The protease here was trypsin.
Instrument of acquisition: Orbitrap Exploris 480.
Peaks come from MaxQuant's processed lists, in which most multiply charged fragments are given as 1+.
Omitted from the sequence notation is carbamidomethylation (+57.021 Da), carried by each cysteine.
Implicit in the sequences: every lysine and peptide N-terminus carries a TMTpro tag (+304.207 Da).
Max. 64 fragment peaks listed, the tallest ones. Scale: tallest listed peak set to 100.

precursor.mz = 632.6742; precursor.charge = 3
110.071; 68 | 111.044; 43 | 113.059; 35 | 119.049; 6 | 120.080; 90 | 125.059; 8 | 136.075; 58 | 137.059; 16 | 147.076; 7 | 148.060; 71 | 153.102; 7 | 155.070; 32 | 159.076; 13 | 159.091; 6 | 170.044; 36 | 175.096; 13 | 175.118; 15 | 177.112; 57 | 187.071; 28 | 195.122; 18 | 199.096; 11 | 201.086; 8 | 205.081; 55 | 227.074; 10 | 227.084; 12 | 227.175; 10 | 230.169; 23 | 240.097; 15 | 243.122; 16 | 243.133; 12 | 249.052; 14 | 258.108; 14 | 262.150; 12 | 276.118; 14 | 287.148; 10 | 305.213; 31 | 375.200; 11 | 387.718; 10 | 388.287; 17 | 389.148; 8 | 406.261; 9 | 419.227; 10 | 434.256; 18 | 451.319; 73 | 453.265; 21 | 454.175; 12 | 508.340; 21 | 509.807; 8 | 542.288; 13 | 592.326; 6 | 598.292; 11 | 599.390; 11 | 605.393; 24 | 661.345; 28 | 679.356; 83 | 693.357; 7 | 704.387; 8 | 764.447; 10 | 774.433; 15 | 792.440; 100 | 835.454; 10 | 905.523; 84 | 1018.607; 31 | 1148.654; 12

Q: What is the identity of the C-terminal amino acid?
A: It is glutamate (E).

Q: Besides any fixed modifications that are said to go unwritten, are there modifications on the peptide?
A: None.

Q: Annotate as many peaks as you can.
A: 148.060: y_1; 205.081: y_2; 276.118: y_3; 434.256: b_1; 592.326: b_3; 679.356: b_4; 792.440: b_5; 905.523: b_6; 1018.607: b_7; 187.071: y_2-H2O; 258.108: y_3-H2O; 661.345: b_4-H2O; 774.433: b_5-H2O; 406.261: a_1; 764.447: a_5; 389.148: int(EQM); 305.213: intact tag

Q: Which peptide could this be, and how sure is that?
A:
  ETGSILIEQMTIAGE: 90%

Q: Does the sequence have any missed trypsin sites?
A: It has none.

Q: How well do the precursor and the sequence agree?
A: The deviation from the calculated m/z of 632.6700 is +6.6 ppm.